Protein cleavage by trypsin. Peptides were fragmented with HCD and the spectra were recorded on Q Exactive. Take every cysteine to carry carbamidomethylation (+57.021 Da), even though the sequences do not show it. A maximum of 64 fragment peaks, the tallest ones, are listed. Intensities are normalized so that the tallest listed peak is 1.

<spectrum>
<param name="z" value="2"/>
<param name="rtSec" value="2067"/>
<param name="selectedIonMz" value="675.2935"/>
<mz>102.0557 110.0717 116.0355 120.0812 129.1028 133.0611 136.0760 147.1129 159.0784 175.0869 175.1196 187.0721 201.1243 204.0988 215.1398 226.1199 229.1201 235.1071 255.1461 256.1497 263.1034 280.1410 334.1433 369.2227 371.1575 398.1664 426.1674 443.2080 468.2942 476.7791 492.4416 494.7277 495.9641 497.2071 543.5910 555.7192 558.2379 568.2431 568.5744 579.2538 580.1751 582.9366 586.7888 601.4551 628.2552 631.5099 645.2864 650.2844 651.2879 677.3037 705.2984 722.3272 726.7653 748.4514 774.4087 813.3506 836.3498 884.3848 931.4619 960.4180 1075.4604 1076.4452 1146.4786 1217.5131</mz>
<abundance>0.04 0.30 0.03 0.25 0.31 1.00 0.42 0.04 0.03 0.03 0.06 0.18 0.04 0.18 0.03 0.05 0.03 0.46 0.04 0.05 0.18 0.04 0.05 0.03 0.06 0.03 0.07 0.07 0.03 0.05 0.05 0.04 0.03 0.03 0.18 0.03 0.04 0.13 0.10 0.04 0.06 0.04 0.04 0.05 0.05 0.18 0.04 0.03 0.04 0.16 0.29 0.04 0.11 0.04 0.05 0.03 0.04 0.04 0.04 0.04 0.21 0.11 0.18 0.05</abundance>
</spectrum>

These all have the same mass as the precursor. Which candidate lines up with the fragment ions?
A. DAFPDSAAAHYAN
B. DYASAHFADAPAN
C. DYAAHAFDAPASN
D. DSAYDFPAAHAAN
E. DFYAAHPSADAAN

DFYAAHPSADAAN, candidate E. b and y ions matched to peaks: 6 for A, 4 for B, 3 for C, 5 for D and 12 for E.

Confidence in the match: 0.99
Fragment matches: 133.0611 -> y1+, 235.1071 -> a2+, 136.0760 -> imm(Y), 110.0717 -> imm(H), 705.2984 -> b6+, 120.0812 -> imm(F), 1075.4604 -> b10+, 187.0721 -> y2-NH3+, 204.0988 -> y2+, 263.1034 -> b2+, 1146.4786 -> b11+, 677.3037 -> a6+, 568.2431 -> b5+, 426.1674 -> b3+, 443.2080 -> internal-YAAH, 371.1575 -> internal-PSAD, 1217.5131 -> b12+, 628.2552 -> y7-NH3+, 645.2864 -> y7+, 836.3498 -> y9-NH3+, 960.4180 -> b9+, 280.1410 -> internal-AAH, 159.0784 -> internal-SA, 497.2071 -> b4+, 398.1664 -> a3+, 116.0355 -> y1-NH3+